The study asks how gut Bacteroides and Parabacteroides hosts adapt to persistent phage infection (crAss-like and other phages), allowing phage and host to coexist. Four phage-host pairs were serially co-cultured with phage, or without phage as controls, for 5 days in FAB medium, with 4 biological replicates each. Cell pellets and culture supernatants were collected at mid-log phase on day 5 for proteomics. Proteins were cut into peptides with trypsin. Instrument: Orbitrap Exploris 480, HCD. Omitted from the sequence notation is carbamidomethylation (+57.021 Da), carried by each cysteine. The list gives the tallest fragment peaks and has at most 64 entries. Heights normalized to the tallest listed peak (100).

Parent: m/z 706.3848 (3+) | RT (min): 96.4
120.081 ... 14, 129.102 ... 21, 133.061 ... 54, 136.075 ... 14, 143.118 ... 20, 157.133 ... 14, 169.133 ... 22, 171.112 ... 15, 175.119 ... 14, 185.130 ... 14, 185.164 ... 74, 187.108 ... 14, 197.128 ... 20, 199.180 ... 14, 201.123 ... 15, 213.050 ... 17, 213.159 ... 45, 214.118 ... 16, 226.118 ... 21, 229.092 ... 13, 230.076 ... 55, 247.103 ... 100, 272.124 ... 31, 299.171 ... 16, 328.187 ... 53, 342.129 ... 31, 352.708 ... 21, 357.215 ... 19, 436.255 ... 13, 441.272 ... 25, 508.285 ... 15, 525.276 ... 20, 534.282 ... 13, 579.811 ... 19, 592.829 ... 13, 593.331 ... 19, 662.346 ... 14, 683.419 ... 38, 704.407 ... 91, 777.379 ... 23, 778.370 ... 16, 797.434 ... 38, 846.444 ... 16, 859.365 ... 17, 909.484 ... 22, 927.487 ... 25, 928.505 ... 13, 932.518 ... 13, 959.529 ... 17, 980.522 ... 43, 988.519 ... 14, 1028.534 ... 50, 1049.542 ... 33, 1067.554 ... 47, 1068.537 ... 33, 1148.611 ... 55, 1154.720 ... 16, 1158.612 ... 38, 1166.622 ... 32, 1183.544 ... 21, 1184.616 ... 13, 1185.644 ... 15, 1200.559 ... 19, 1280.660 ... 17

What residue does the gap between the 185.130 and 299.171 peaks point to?
The step is 114.041; asparagine (N) has residue mass 114.043 and matches it.

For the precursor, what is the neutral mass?
It comes to 2116.133 Da, via (m/z − 1.00728) × 3.

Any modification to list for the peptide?
Modifications to report: none.

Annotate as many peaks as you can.
y6	704.41
y14 2+	797.43
y10	1158.61
int(PED)	342.13
y6 2+	352.71
y10 2+	579.81
b9	959.53
b3	299.17
b8	846.44
y4	508.29
imm Y	136.08
y1	175.12
a2	157.13
int(PPQLPE)	662.35
b2	185.13
y8	932.52
int(PPQL)	436.26

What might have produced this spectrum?
ALNPQPPQLPEDIPVGIYR (0.99)
Looks chimeric with: VLDLIAHM(ox)ASVNN (2+, m/z 706.86): y1 133.06, b2 213.16, y2 247.10, b3 328.19, b4 441.27, y8 859.37, b8 909.48, b9 980.52, b10 1067.55, b11 1166.62, y11 1200.56, b12 1280.66